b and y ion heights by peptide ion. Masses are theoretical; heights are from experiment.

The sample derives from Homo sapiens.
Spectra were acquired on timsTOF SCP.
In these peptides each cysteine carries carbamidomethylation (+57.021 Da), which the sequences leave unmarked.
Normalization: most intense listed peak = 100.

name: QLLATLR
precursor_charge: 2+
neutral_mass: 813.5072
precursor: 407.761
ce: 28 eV
> 242.150:13 (b2)
> 288.203:59 (y2)
> 389.251:34 (y3)
> 426.271:25 (b4)
> 460.288:71 (y4)
> 573.372:100 (y5)
> 686.456:35 (y6)

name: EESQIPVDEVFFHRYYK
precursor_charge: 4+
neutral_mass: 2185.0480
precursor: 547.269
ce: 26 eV
> 474.183:93 (b4)
> 530.772:62 (y7(2+))
> 587.267:44 (b5)
> 629.341:79 (y4)
> 702.341:87 (y10(2+))
> 751.875:91 (y11(2+))
> 766.399:53 (y5)
> 800.401:86 (y12(2+))
> 913.468:100 (y6)

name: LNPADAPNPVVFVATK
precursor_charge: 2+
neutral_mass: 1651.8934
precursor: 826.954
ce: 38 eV
> 228.134:29 (b2)
> 319.198:44 (y3)
> 325.187:17 (b3)
> 396.224:50 (b4)
> 418.266:40 (y4)
> 511.251:21 (b5)
> 565.334:35 (y5)
> 582.288:100 (b6)
> 679.341:17 (b7)
> 793.384:26 (b8)
> 860.524:31 (y8)
> 989.505:28 (b10)
> 1071.620:35 (y10)
> 1142.657:16 (y11)
> 1257.684:28 (y12)
> 1334.710:7 (b13)

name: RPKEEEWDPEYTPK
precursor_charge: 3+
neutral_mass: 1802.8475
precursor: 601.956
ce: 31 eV
> 244.166:47 (y2)
> 345.213:77 (y3)
> 367.690:82 (y6(2+))
> 385.196:64 (b6(2+))
> 425.203:73 (y7(2+))
> 478.235:59 (b7(2+))
> 508.277:23 (y4)
> 511.299:24 (b4)
> 518.243:20 (y8(2+))
> 535.749:66 (b8(2+))
> 637.319:100 (y5)
> 640.341:53 (b5)
> 730.328:43 (b11(2+))
> 734.372:98 (y6)
> 769.384:58 (b6)
> 780.852:65 (b12(2+))
> 849.399:43 (y7)
> 955.463:20 (b7)
> 1035.478:43 (y8)
> 1070.490:36 (b8)